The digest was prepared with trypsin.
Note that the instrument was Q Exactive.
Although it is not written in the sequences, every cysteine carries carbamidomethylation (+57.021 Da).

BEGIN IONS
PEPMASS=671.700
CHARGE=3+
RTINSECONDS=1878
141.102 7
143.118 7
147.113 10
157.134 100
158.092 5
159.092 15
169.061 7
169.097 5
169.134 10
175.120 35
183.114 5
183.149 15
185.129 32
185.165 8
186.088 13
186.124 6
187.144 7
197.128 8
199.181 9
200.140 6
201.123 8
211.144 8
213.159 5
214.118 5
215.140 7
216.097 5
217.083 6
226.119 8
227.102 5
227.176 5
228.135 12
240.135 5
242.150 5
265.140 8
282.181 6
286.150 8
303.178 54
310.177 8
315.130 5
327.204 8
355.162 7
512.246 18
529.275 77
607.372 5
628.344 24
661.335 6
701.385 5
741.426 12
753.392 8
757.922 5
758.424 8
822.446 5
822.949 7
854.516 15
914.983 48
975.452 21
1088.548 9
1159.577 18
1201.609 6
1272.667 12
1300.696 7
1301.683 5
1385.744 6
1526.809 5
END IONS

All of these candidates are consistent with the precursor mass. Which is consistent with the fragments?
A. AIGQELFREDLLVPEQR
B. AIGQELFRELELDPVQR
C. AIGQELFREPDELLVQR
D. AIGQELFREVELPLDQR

(A)
b and y ions that find a matching peak: 16 for A, 8 for B, 8 for C and 12 for D.

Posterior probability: 99%
Ions assigned:
- a_2, 157.134
- y_1-NH3, 158.092
- int VP-CO, 169.134
- y_1, 175.120
- b_2, 185.129
- int LV-CO, 185.165
- int GQ, 186.088
- int VP, 197.128
- int LL-CO, 199.181
- int LV, 213.159
- int PE, 227.102
- int LL, 227.176
- b_3, 242.150
- y_4²⁺, 265.140
- y_2-NH3, 286.150
- y_2, 303.178
- int GQE, 315.130
- int PEQ, 355.162
- y_4-NH3, 512.246
- y_4, 529.275
- y_5, 628.344
- y_11²⁺, 701.385
- y_6, 741.426
- y_12²⁺, 757.922
- y_12²⁺ isotope, 758.424
- y_13²⁺, 822.446
- y_13²⁺ isotope, 822.949
- y_7, 854.516
- y_15²⁺, 914.983
- b_10, 1159.577
- b_11, 1272.667
- b_12, 1385.744